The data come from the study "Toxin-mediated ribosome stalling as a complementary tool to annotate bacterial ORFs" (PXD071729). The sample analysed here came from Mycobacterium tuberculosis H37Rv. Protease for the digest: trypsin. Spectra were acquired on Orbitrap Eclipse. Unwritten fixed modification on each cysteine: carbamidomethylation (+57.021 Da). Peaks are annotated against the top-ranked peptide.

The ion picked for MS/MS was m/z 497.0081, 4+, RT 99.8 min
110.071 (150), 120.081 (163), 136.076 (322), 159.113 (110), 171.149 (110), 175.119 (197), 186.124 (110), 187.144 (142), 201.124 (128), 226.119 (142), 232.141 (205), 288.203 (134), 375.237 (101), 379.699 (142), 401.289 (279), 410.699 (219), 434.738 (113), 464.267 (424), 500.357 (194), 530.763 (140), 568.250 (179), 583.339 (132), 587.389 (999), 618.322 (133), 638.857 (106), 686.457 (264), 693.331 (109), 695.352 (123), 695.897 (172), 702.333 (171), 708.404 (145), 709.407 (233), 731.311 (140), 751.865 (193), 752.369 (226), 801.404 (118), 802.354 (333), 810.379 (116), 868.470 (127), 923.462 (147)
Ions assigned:
immonium H 110.071
immonium Y 136.076
y1 175.119
y2 232.141
y9 2+ 530.763
y12-H2O 2+ 693.331
y6 695.352
y12 2+ 702.333
y13 2+ 751.865
y13 2+ isotope 752.369
y14 2+ 801.404
y7 810.379
y8 923.462
Possible sequences:
  LGNVVVEVDHLDKGYDGR	99%
Modified residues: none | Explained intensity: 29% | Protein: Energy-dependent translational throttle protein EttA (ettA, P9WQK3) | Organism: Mycobacterium tuberculosis | Residues whose order the peaks leave open: L1-V4, E7-D9, K13-D16